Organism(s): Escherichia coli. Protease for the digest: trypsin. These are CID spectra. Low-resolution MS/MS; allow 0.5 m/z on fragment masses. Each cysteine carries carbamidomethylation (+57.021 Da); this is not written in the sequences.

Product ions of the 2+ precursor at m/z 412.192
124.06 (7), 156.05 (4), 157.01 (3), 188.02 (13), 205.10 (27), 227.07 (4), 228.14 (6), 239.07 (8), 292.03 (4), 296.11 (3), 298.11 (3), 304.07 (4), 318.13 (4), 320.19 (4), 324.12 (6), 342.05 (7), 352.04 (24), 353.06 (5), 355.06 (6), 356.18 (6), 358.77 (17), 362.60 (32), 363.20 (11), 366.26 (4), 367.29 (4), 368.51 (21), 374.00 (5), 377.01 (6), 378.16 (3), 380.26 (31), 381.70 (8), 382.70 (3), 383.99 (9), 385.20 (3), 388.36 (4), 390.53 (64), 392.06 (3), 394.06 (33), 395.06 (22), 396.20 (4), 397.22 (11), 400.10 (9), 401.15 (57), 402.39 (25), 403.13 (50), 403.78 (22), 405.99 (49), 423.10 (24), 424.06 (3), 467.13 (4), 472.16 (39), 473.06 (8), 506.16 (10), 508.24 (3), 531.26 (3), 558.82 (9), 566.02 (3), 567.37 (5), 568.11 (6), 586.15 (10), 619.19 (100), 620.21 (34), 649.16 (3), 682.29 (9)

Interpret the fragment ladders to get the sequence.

Converting the precursor at m/z 412.192 (2+) to neutral mass gives 822.369 Da.

y series (read from the C-terminus; start 19.018, water plus a proton):
y2 304.07: +285.05 = perhaps E + R, or V + W (order unknown)
y3 401.15: +97.08 = P
y4 472.16: +71.01 = A
y5 619.19: +147.03 = F
MH+ minus the last y ion: 204.19 = perhaps F + G, or G + M(+15.99) (order unknown)

b series, read from the N-terminus, beginning at a proton (1.007):
b2 205.10: +204.09 = perhaps F + G, or G + M(+15.99) (order unknown)
b3 352.04: +146.94 = F
b4 423.10: +71.06 = A
b6 649.16: +226.06 = perhaps E + P, or L/I + L/I (order unknown)
From the last b ion up to MH+ less water: 156.21 = R

Joining the ladders at b 649.16 and y 304.07: 128.85 = E

These singly charged ions give only part of the sequence: [204.09]FAPER.

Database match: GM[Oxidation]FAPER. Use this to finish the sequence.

204.09 = GM[Oxidation] (calculated 204.057)
Calculated mass 822.369 Da; observed 822.369 Da.

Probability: 99%
Peak assignments:
y5	619.19
y3	401.15
p-H2O^2	403.13
y4	472.16
y5 M+1	620.21
b2	205.10
b3	352.04
b4	423.10
b2-NH3	188.02
y4 M+1	473.06
a3	324.12
b3 M+1	353.06
y2	304.07
b4 M+1	424.06
b6	649.16